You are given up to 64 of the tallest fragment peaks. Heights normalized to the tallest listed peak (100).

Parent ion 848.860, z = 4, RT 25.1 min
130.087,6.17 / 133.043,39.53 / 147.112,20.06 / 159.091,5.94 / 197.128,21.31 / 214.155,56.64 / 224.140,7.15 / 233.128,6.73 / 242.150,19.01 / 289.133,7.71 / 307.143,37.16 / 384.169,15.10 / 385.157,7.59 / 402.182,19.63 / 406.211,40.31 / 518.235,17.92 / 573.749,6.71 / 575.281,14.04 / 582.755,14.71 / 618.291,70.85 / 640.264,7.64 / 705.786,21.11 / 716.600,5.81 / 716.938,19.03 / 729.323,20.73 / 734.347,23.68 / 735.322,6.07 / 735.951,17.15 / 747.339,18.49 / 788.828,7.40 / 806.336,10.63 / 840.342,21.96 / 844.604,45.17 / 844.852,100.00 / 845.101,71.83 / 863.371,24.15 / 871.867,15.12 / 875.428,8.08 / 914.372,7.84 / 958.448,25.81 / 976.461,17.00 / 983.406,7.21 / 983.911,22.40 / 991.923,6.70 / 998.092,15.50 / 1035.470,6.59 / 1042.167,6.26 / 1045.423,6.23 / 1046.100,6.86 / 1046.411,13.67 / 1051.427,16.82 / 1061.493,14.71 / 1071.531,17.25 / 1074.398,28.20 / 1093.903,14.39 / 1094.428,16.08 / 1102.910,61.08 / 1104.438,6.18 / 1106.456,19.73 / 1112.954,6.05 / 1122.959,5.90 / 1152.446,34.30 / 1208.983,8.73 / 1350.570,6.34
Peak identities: 130.09: y1-NH3, 133.04: immonium C(cam), 147.11: y1, 214.16: a2, 224.14: b2-H2O, 242.15: b2, 289.13: y2-H2O, 307.14: y2, 384.17: b3-H2O, 385.16: b3-NH3, 402.18: b3, 406.21: y3, 518.24: y8^2, 573.75: y9-H2O^2, 575.28: int PYGSGI, 582.76: y9^2, 618.29: y5, 640.26: y10^2, 705.79: y11^2, 716.60: y18^3, 729.32: y6-H2O, 747.34: y6, 844.60: p-NH3^4, 844.85: p-NH3^4+i, 845.10: p-NH3^4+2i, 863.37: b8, 875.43: y7, 958.45: b9-H2O, 976.46: b9, 1035.47: y8, 1071.53: b10-H2O, 1074.40: y18^2, 1093.90: y19-H2O^2, 1102.91: y19^2, 1152.45: y20^2, 1208.98: y21^2
First choice: QIC[Carbamidomethyl]PYGSGIIVGPDDSAVDMDEC[Carbamidomethyl]KEPDVC[Carbamidomethyl]K plus a calcium ion in place of two protons (+37.947 Da), site not determined, probability 90%
Organism: Homo sapiens
Measured neutral mass: 3391.411 Da

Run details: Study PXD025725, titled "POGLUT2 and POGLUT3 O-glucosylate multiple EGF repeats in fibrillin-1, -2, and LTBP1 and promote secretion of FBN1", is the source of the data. The sample analysed here came from Homo sapiens. Recorded for this sample: strain: HEK293T; material: recombinant protein purified from conditioned medium; genotype: wild type; protein: FBN1 C-terminal fragment. The protein sample was treated with trypsin for digestion. Mass spectrometer: Q Exactive. Fragmentation method: HCD.